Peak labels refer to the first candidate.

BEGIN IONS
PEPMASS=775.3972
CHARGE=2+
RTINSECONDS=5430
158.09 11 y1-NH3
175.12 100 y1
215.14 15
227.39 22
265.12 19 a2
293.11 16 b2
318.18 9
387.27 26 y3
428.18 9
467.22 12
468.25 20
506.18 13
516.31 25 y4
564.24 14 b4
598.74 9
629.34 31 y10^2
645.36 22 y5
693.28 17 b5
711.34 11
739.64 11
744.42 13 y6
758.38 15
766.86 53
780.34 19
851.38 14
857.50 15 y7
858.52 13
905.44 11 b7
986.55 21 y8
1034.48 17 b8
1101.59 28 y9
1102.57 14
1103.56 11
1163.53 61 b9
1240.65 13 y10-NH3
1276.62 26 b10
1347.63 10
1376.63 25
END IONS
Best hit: YERDEIVEELVR
Match probability: 0.99
Mods: none
Formula: C67H108N18O24
Precursor mass error: +0.9 ppm
Share of listed intensity explained: 61%
Bonds covered: 10 of 11
Order not shown by the fragments: Y1-E2

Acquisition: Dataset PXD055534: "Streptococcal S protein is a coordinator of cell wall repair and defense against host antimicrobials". The biological source of the sample is Streptococcus pneumoniae D39. The digest was prepared with trypsin. Spectrometer: Orbitrap Exploris 480.